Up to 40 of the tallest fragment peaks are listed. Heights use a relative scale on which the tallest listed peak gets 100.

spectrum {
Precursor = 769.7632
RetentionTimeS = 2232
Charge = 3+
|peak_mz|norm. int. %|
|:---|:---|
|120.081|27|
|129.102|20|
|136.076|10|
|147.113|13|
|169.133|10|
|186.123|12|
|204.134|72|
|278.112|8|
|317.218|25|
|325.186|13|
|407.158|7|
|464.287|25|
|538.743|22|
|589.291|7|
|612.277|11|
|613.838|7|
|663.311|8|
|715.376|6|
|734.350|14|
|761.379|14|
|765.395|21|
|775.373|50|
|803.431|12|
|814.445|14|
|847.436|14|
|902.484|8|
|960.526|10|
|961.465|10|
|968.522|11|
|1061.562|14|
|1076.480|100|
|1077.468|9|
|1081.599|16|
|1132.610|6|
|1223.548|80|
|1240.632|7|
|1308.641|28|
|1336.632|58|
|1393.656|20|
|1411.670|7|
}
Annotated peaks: y5 (589.291), y7 +TI (803.431), y8 +V (902.484), y11++ +PVQ (613.838), b8 (814.445), b10 +PG (968.522), b11 +L (1081.599), a2 (169.133), immonium F (120.081)
Interpretation: VPASQIFAPGLPVQVTIKDQQA
Conf.: 90%
Runners-up: none found
Modified residues: none | Calculated monoisotopic mass: 2306.2634 Da | Mass error: +1.9 ppm | Share of listed intensity explained: 14% | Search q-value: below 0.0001 | Taxon: Akkermansia muciniphila | Observed mass: 2306.268 Da
Probably mixed in: GGIREFDWDFIGK (2+), giving y1 (147.113), y2 (204.134), y3 (317.218), y4 (464.287), y6 (765.395), b7 (775.373), b9 (1076.480), b10 (1223.548), b11 (1336.632), b12 (1393.656)

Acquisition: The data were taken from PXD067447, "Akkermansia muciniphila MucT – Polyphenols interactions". organism=Akkermansia muciniphila ATCC BAA-835. Experimental condition: strain: MucT (ATCC BAA-835); material: cells; medium: basal medium; treatment: vehicle control; time: 12 h. The digest was prepared with trypsin. Acquisition details: instrument Orbitrap Exploris 480, fragmentation HCD.